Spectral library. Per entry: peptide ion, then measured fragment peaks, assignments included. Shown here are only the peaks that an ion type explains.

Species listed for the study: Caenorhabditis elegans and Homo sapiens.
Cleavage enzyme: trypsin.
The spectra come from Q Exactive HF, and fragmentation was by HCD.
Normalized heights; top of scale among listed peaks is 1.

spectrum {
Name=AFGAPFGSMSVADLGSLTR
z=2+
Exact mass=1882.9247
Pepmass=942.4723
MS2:
169.0970 = 0.06 = int AP
175.1191 = 0.11 = y1
191.1180 = 0.24 = a2
205.0974 = 0.06 = int FG
217.1338 = 0.47 = int PF-CO
219.1130 = 0.34 = b2
245.1285 = 0.28 = int PF
276.1343 = 1.00 = b3
276.1648 = 0.05 = y2
302.1495 = 0.21 = int PFG
319.1760 = 0.16 = a4
347.1712 = 0.10 = b4
373.1873 = 0.05 = int FGAP
389.1819 = 0.15 = int PFGS
444.2256 = 0.08 = b5
533.3047 = 0.16 = y5
646.3893 = 0.50 = y6
761.4167 = 0.15 = y7
769.3860 = 0.15 = y15(2+)
832.4543 = 0.31 = y8
931.5225 = 0.18 = y9
1018.5539 = 0.38 = y10
1149.5955 = 0.21 = y11
1236.6283 = 0.15 = y12
1275.6268 = 0.04 = y13-H2O
1293.6477 = 0.47 = y13
1440.7147 = 0.19 = y14
1519.7649 = 0.05 = y15-H2O
1520.7396 = 0.04 = y15-NH3
1537.7698 = 0.60 = y15
1665.8228 = 0.04 = y17
}
Est. probability: 99%

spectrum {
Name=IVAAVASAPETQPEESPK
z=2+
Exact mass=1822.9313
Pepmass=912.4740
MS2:
129.1023 = 0.16 = y1-H2O
143.0813 = 0.09 = int AA
147.1127 = 0.27 = y1
185.1650 = 0.21 = a2
213.1597 = 0.26 = b2
242.1504 = 0.37 = int VAA
244.1662 = 0.13 = y2
284.1955 = 0.38 = b3
313.1869 = 0.18 = y3-H2O
331.1966 = 0.10 = y3
341.2183 = 0.21 = int VAAV
355.2352 = 0.40 = b4
454.3044 = 0.14 = b5
456.2054 = 0.09 = int PETQ
594.3571 = 0.09 = b7-H2O
686.3334 = 0.54 = y6
797.3683 = 0.09 = y7-NH3
1141.5367 = 1.00 = y10
1212.5757 = 0.23 = y11
1299.5907 = 0.28 = y12
1370.6375 = 0.38 = y13
1469.6975 = 0.09 = y14
}
Est. probability: 99%

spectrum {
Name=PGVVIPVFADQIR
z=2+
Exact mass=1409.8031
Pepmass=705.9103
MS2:
101.0712 = 0.03 = imm. Q
120.0811 = 0.22 = imm. F
127.0870 = 0.04 = a2
129.1023 = 0.07 = int GV-CO
155.0815 = 0.36 = b2
157.0967 = 0.04 = int GV
169.1338 = 0.05 = int PV-CO
175.1191 = 0.13 = y1
183.1493 = 0.08 = int IP-CO
197.1285 = 0.05 = int PV
211.1443 = 0.06 = int IP
226.1551 = 0.11 = a3
254.1499 = 0.69 = b3
325.2234 = 0.32 = a4
353.2183 = 0.60 = b4
416.2617 = 0.14 = y3
438.3084 = 0.08 = a5
466.3033 = 0.07 = b5
749.3986 = 0.05 = y6
848.4578 = 0.03 = y7
928.4918 = 0.03 = y8-NH3
945.5165 = 1.00 = y8
1058.6036 = 0.16 = y9
1157.6741 = 0.11 = y10
}
Est. probability: 99%

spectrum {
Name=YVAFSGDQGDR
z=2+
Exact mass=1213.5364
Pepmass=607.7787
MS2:
84.0451 = 0.21 = imm. Q-NH3
101.0715 = 0.58 = imm. Q
120.0810 = 0.47 = imm. F
136.0758 = 0.99 = imm. Y
175.1193 = 0.53 = y1
191.1184 = 0.23 = int AF-CO
219.1131 = 0.25 = int AF
235.1442 = 1.00 = a2
263.1391 = 0.52 = b2
334.1761 = 0.16 = b3
347.1707 = 0.42 = y3
475.2276 = 0.26 = y4
647.2760 = 0.13 = y6
734.3087 = 0.28 = y7
881.3760 = 0.23 = y8
952.4146 = 0.64 = y9
}
Est. probability: 99%